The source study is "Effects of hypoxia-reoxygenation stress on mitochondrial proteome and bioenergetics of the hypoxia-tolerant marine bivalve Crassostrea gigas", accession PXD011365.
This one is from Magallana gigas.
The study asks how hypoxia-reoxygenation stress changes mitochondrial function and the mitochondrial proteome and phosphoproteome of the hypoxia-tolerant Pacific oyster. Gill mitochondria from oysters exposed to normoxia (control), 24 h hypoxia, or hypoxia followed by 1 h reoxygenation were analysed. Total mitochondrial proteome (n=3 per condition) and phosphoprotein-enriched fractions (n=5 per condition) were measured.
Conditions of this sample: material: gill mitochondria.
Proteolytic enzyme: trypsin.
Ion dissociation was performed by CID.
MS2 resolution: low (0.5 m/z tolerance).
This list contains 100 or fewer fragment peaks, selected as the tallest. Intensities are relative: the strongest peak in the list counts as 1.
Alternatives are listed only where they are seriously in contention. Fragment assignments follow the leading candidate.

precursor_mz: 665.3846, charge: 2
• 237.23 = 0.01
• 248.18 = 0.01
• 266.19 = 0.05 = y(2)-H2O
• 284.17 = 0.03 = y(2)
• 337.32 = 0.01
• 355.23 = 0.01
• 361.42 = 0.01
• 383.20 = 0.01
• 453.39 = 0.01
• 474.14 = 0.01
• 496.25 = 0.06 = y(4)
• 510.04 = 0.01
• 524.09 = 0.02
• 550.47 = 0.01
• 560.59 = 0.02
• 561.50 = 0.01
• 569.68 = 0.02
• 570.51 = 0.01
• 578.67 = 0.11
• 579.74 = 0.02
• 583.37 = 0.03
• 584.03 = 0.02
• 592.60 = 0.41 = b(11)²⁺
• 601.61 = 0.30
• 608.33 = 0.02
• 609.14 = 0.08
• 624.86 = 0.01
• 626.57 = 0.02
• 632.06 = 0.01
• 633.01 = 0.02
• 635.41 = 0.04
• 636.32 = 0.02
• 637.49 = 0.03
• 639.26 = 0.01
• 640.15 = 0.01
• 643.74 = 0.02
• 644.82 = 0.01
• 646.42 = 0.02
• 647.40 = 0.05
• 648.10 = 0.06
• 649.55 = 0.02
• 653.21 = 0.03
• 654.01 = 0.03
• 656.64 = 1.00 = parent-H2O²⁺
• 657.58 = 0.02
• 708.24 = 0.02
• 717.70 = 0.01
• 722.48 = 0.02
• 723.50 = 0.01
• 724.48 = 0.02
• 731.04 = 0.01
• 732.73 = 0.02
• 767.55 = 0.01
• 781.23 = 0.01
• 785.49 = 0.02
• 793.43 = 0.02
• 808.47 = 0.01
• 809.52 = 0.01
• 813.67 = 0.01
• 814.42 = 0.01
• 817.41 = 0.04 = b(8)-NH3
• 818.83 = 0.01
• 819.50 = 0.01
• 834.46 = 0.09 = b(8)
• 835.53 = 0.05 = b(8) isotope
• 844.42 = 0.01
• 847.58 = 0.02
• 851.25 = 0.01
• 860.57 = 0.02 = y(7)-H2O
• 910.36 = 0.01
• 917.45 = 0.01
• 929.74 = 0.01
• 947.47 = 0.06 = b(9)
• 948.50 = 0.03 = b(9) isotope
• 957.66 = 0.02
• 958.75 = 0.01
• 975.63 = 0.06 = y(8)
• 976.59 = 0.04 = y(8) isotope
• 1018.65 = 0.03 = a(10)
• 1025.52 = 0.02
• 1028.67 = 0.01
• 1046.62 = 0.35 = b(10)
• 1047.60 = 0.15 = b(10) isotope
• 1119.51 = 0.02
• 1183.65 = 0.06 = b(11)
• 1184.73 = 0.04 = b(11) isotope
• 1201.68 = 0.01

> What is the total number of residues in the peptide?
A total of 12 residues.

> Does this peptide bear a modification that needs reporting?
No reportable modification.

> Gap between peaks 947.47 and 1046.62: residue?
Gap 99.15: valine (V), residue mass 99.07.

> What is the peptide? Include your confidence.
1. PGTVPRPEIVHK (very high, 98%)

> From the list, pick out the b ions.
b8, b9, b10 and b11.